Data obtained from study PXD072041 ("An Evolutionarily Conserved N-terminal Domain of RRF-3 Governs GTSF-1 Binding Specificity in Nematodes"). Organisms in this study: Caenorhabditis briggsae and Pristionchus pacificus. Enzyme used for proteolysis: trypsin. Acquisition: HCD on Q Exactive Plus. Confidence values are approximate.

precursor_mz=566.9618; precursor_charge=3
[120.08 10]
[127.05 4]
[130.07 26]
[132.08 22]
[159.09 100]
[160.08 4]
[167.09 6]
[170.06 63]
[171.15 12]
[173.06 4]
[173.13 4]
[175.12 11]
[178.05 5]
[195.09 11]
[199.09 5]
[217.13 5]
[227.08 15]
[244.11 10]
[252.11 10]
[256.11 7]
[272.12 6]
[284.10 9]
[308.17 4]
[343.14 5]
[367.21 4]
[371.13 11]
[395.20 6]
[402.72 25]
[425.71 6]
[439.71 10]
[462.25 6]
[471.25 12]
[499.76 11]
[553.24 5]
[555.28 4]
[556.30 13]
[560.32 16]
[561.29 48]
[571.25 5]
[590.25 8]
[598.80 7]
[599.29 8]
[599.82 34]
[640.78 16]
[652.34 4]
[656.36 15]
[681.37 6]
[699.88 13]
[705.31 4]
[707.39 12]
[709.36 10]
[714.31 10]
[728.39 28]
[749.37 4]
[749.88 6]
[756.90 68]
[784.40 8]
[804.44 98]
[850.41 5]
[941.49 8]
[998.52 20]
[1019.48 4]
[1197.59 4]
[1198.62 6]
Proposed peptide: WGGSLSIGHPFGATGVR
Chance of being right: 0.99
Monoisotopic mass: 1697.8638 Da
Mass error: -0.1 ppm
Share of listed intensity explained: 63%
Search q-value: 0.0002
Observed mass: 1697.864 Da
Fragment annotation: 175.12 y1 | 560.32 y6 | 707.39 y7 | 804.44 y8 | 402.72 y8(2+) | 941.49 y9 | 471.25 y9(2+) | 998.52 y10 | 499.76 y10(2+) | 556.30 y11(2+) | 1198.62 y12 | 599.82 y12(2+) | 656.36 y13(2+) | 699.88 y14(2+) | 728.39 y15(2+) | 756.90 y16(2+) | 244.11 b2 | 598.80 b12(2+) | 462.25 y9-18(2+) | 561.29 parent-17(3+) | 167.09 internal GH-28 | 195.09 internal GH | 308.17 internal IGH | 395.20 internal SIGH | 120.08 imm F | 159.09 imm W